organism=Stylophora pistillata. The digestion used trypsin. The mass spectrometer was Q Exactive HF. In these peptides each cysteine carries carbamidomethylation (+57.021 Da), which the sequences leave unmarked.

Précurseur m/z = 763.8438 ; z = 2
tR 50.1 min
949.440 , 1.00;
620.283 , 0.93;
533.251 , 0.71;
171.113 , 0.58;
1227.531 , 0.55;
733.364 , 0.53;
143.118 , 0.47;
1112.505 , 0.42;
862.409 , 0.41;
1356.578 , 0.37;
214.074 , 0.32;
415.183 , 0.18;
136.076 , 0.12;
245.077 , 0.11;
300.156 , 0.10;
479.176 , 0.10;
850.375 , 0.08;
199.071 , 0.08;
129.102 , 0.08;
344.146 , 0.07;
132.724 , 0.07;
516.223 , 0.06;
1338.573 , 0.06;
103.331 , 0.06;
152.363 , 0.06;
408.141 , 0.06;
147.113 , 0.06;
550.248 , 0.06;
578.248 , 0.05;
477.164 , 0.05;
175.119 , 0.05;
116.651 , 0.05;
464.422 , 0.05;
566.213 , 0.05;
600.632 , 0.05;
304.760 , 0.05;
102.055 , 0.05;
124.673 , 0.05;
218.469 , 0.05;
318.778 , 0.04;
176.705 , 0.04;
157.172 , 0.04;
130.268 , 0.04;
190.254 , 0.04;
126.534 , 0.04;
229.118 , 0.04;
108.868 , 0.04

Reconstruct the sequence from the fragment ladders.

Neutral mass 1525.673 Da (precursor m/z 763.8438, 2+).

y ladder as read from the C-terminus, with water plus a proton (19.018) as the base:
y1 175.119: +156.101 = R
y? 533.251: +358.132 = an unread stretch
y? 620.283: +87.032 = S
y? 733.364: +113.081 = L/I
y? 862.409: +129.045 = E
y? 949.440: +87.031 = S
y? 1112.505: +163.065 = Y
y? 1227.531: +115.026 = D
y? 1356.578: +129.047 = E
Last y ion to whole peptide (MH+): 170.10 = a gap that may be A + V, or G + L/I (this step gives no order)

b-ion series, N-terminus onward, starting at 1.007 (a proton):
b2 171.113: +170.106 = a gap that may be A + V, or G + L/I (this step gives no order)
b3 300.156: +129.043 = E
b4 415.183: +115.027 = D
b5 578.248: +163.065 = Y

Result: [170.106 Da]EDYSELS[358.132 Da]R, incomplete where a mass is shown. I and L are not distinguished.

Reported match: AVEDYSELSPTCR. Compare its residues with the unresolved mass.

170.106: AV, 170.106 by calculation
358.132: PTC[Carbamidomethyl], 358.131 by calculation
The peptide's calculated mass is 1525.672 Da.

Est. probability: 99%
Fragment annotation:
175.119 y1
533.251 y4
620.283 y5
733.364 y6
862.409 y7
949.440 y8
1112.505 y9
1227.531 y10
1356.578 y11
171.113 b2
300.156 b3
415.183 b4
578.248 b5
516.223 y4-NH3
1338.573 y11-H2O
143.118 a2
550.248 a5
229.118 internal VE
245.077 internal ED
344.146 internal VED
408.141 internal EDY
102.055 immonium E
136.076 immonium Y